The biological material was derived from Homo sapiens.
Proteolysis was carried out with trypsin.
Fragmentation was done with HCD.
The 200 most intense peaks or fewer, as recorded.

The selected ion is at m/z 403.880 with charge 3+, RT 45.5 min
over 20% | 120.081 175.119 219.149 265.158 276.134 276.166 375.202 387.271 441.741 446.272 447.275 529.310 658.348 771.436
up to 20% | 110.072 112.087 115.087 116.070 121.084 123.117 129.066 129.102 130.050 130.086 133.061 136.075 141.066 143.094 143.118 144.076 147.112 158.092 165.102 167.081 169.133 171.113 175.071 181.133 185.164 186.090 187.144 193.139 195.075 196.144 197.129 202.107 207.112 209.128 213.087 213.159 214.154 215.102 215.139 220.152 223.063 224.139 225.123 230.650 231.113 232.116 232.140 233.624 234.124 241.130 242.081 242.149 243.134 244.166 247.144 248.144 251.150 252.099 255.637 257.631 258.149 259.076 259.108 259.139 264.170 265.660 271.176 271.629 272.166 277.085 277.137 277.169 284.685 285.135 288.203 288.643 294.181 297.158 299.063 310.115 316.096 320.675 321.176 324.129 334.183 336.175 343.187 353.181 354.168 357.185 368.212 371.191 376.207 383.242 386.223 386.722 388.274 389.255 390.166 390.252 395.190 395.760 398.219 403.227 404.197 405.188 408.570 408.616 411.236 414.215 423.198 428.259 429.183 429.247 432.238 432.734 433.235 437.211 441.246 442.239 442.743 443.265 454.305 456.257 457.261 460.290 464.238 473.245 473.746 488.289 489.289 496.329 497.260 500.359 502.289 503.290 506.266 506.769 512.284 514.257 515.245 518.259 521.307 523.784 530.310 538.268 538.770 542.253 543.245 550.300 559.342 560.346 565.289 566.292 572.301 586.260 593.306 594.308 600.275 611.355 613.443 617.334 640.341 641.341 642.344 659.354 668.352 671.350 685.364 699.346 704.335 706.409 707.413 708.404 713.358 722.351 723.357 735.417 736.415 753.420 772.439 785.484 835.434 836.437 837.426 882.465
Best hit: VFQLEM(ox)GLTR, 99%
Molecular formula: C53H88N14O16S
Monoisotopic mass: 1208.6223 Da
Intensity explained: 58%
From protein: Chondroitin sulfate N-acetylgalactosaminyltransferase 2 (CSGALNACT2, Q8N6G5)
Residues: 156-165
Protein's organism: Homo sapiens
Observed mass: 1208.618 Da
Residues the ladder does not order: V1-F2
Matched peaks:
m/z 120.081: immonium F
m/z 446.272: y4
m/z 219.149: a2
m/z 276.166: y2
m/z 175.119: y1
m/z 375.202: b3
m/z 529.310: y5-CH4SO
m/z 276.134: internal FQ
m/z 771.436: y7-CH4SO
m/z 447.275: y4 M+1
m/z 658.348: y6-CH4SO
m/z 265.158: y5-CH4SO++
m/z 593.306: y5
m/z 247.144: b2
m/z 389.255: y3
m/z 197.129: internal LT-H2O
m/z 772.439: y7-CH4SO M+1
m/z 473.245: y8-H2O++
m/z 259.139: y2-NH3
m/z 835.434: y7
m/z 722.351: y6
m/z 121.084: immonium F M+1
m/z 488.289: b4
m/z 659.354: y6-CH4SO M+1
m/z 214.154: internal QL-CO
m/z 259.076: internal EM(ox)-H2O
m/z 376.207: b3 M+1
m/z 265.660: y5-CH4SO++ M+1
m/z 220.152: a2 M+1
m/z 225.123: internal LE-H2O
m/z 277.169: y2 M+1
m/z 143.118: internal GL-CO
m/z 158.092: y1-NH3
m/z 530.310: y5-CH4SO M+1
m/z 242.149: internal QL
m/z 277.085: internal EM(ox)
m/z 243.134: internal LE
m/z 215.139: internal LT
m/z 594.308: y5 M+1
m/z 473.746: y8-H2O++ M+1
m/z 704.335: y6-H2O
m/z 723.357: y6 M+1
m/z 277.137: internal FQ M+1
m/z 836.437: y7 M+1
m/z 371.191: internal QLE
m/z 428.259: y4-H2O
m/z 297.158: y5++
m/z 112.087: immonium R-NH3
m/z 171.113: internal GL
m/z 353.181: internal QLE-H2O
m/z 187.144: internal LT-CO
m/z 617.334: b5
m/z 429.247: y4-NH3
m/z 460.290: a4
m/z 489.289: b4 M+1
m/z 518.259: internal FQLE
m/z 288.643: y5-NH3++